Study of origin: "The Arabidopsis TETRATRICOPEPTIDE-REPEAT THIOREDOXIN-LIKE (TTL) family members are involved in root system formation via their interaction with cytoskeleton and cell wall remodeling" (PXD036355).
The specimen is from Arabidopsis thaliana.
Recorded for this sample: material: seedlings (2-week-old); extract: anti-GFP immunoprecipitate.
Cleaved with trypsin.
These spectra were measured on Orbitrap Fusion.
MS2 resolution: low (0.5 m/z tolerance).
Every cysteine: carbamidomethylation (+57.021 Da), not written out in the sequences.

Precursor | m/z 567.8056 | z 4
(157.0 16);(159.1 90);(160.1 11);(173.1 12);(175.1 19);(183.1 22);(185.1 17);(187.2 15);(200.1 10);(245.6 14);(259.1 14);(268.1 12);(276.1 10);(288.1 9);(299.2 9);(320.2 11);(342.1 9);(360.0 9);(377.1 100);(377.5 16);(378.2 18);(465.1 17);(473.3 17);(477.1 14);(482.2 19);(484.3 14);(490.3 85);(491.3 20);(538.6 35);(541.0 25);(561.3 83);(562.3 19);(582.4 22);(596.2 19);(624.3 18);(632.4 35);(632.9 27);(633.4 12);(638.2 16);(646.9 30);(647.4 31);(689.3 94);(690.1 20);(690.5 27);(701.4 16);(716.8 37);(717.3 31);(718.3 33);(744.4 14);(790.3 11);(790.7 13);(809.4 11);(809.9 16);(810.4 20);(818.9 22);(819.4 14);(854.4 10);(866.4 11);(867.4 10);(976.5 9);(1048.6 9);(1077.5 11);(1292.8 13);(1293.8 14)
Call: VTHKETLGPISEWTGAAITTR (confident, 99%)
Formula: C100H162N28O32
Share of listed intensity explained: 58%
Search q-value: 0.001
Observed mass: 2267.193 Da
Residues the ladder does not order: V1-L7, W13-T14
Peak assignments:
159.1  immonium W
173.1  a2
175.1  y1
183.1  b2-H2O
245.6  y4++
276.1  y2
320.2  b3-H2O
377.1  y3
482.2  b9++
490.3  y4
491.3  y4 M+1
538.6  b10++
561.3  y5
562.3  y5 M+1
582.4  b11++
632.4  y6
646.9  b12++
689.3  y7
690.1  y7 M+1
790.7  b14++
809.4  b7
809.9  b15-H2O++
818.9  b15++
854.4  b16++
866.4  b8
976.5  y9
1292.8  b12